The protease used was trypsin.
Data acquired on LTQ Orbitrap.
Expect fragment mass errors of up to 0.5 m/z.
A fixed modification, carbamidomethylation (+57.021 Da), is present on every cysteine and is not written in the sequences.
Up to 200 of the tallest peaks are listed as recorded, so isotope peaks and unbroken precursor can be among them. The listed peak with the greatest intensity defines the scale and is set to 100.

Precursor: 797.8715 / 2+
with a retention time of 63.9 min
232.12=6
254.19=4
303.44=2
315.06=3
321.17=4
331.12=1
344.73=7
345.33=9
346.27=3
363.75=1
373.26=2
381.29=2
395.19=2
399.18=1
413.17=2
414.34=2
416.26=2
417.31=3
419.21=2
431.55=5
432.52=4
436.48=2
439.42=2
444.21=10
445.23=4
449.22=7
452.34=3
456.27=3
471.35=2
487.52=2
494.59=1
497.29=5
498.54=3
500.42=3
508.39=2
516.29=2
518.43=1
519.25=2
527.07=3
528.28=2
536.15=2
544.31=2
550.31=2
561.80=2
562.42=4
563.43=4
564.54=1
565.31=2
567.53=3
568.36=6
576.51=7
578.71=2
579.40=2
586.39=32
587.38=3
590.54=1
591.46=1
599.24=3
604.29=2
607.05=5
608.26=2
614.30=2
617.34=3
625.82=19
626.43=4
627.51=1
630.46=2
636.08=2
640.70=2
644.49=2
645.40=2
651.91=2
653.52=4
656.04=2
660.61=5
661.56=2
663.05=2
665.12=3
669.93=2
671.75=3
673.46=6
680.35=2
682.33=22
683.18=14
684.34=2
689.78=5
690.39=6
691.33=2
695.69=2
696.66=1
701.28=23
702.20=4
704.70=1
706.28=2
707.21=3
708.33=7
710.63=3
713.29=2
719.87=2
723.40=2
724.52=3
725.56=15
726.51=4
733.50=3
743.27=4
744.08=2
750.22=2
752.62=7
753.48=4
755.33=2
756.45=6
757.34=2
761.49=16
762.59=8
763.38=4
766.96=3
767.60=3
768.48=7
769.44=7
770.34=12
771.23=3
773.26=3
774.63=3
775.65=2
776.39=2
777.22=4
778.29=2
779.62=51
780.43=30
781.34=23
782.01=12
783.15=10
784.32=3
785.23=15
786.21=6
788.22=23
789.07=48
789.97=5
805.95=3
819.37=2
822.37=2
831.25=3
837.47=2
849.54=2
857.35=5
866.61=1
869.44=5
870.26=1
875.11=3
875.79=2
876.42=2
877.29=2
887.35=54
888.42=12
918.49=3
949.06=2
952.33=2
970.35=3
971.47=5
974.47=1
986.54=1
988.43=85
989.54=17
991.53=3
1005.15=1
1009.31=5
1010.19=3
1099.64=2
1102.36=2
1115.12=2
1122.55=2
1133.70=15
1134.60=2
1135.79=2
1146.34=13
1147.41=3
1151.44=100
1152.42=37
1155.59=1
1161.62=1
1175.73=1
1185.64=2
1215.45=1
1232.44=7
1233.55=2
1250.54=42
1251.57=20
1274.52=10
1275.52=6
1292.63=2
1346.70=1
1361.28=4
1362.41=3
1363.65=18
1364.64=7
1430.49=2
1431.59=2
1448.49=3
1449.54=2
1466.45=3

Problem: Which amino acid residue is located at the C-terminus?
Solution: K (lysine).

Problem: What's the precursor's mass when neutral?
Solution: (m/z − 1.00728) × 2 = 1593.728 Da.

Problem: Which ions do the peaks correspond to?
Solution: 232.12 -> b2+; 321.17 -> y3+; 416.26 -> a4+; 444.21 -> b4+; 449.22 -> y4+; 586.39 -> y5+; 587.38 -> y5+ isotope; 625.82 -> y10++; 682.33 -> y11++; 701.28 -> y6+; 702.20 -> y6+ isotope; 708.33 -> b6+; 789.07 -> parent-H2O++; 869.44 -> y7-H2O+; 870.26 -> y7-H2O+ isotope; 876.42 -> b7-H2O+; 887.35 -> y7+; 888.42 -> y7+ isotope; 988.43 -> y8+; 989.54 -> y8+ isotope; 1009.31 -> b8+; 1010.19 -> b8+ isotope; 1146.34 -> b9+; 1147.41 -> b9+ isotope; 1151.44 -> y9+; 1152.42 -> y9+ isotope; 1250.54 -> y10+; 1251.57 -> y10+ isotope; 1274.52 -> b10+; 1275.52 -> b10+ isotope; 1363.65 -> y11+; 1364.64 -> y11+ isotope; 1448.49 -> b12+; 1449.54 -> b12+ isotope

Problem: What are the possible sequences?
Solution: ACIVYTWDHQSSK (99%)

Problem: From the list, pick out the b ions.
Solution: b2, b4, b6, b8, b9, b10 and b12.

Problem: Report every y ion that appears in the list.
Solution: y3, y4, y5, y6, y7, y8, y9, y10 and y11.

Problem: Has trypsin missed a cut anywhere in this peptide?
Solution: None.

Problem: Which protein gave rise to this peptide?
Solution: Protein SLA2 (SLA2, P33338), residues 30 to 42.